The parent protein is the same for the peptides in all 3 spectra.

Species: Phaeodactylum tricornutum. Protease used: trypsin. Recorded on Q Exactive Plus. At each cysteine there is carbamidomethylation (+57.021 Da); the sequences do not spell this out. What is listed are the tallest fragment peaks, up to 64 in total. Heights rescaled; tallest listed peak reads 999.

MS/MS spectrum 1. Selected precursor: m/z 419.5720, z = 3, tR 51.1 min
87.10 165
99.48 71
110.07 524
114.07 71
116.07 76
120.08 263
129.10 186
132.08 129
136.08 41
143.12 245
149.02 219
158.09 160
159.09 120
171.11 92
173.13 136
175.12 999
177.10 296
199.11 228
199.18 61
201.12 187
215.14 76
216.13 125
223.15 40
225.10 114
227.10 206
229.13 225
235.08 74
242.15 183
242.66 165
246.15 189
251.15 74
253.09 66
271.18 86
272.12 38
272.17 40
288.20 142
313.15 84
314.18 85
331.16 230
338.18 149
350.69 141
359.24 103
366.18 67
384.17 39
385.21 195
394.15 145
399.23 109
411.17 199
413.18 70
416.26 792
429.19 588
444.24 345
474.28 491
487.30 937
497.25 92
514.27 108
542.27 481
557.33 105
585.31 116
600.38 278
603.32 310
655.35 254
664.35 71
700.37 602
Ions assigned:
- 175.12: y1 +R
- 288.20: y2 +L
- 474.28: y3 +W
- 603.32: y4 +E
- 700.37: y5 +P
- 350.69: y5(2+)
- 216.13: b2 +SK
- 331.16: b3 +D
- 444.24: b4 +I
- 557.33: b5 +L
- 158.09: y1-17
- 271.18: y2-17
- 229.13: y3-17(2+)
- 585.31: y4-18
- 199.11: b2-17
- 313.15: b3-18
- 413.18: PEW internal
- 159.09: imm(W)
Likeliest peptide: SKDILPEWLR
Conf.: 99%
Competing matches: -

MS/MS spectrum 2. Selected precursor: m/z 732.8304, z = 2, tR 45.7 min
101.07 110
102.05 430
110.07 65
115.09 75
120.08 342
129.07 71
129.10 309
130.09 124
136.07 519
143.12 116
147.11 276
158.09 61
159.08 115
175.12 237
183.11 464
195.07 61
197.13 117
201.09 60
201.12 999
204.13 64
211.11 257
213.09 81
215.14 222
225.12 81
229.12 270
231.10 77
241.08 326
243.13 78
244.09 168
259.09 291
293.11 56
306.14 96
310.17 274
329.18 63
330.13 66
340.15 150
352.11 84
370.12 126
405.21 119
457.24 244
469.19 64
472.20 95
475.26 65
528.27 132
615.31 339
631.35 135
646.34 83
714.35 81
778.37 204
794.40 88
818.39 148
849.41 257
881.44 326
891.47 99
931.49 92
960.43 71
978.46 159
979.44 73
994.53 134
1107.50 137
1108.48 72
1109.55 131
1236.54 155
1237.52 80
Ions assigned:
- 147.11: y1 +K
- 310.17: y2 +Y
- 457.24: y3 +F
- 528.27: y4 +A
- 615.31: y5 +S
- 778.37: y6 +Y
- 849.41: y7 +A
- 978.46: y8 +E
- 1107.50: y9 +E
- 1236.54: y10 +E
- 229.12: b2 +EV
- 129.10: y1-18
- 130.09: y1-17
- 960.43: y8-18
- 211.11: b2-18
- 340.15: b3-18
- 469.19: b4-18
- 102.05: a1
- 201.12: a2
- 159.08: SA internal
- 201.09: EA internal
- 231.10: EE-28 internal
- 241.08: EE-18 internal
- 259.09: EE internal
- 306.14: SAF internal
- 330.13: EEA internal
- 120.08: imm(F)
- 136.07: imm(Y)
Likeliest peptide: EVEEEAYSAFYK
Conf.: 99%
Competing matches: -

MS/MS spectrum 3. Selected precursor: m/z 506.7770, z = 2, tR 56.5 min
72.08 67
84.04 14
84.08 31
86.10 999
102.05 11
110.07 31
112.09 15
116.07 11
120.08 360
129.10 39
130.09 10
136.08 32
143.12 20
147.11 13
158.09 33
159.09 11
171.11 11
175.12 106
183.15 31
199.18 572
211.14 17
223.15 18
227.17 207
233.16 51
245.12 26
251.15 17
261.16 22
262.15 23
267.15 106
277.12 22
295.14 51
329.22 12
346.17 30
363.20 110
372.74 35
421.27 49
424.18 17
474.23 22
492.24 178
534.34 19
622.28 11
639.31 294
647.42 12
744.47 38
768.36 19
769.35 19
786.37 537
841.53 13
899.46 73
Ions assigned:
- 175.12: y1 +R
- 262.15: y2 +S
- 363.20: y3 +T
- 492.24: y4 +E
- 639.31: y5 +F
- 786.37: y6 +F
- 899.46: y7 +L
- 227.17: b2 +LL
- 158.09: y1-17
- 245.12: y2-17
- 346.17: y3-17
- 474.23: y4-18
- 622.28: y5-17
- 768.36: y6-18
- 769.35: y6-17
- 199.18: a2
- 233.16: LF-28 internal
- 261.16: LF internal
- 267.15: FF-28 internal
- 277.12: FE internal
- 295.14: FF internal
- 424.18: FFE internal
- 84.04: imm(E-18)
- 86.10: imm(L/I)
- 102.05: imm(E)
- 112.09: imm(R-17)
- 120.08: imm(F)
Likeliest peptide: LLFFETSR
Conf.: 99%
Competing matches: -

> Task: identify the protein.
Heat shock protein 90 (PTTT1_LOCUS43166, A0A8J9X8K3).

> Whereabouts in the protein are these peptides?
EVEEEAYSAFYK (322-333), SKDILPEWLR (392-401), LLFFETSR (482-489).

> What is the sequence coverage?
They cover 30 of 750 residues (4%).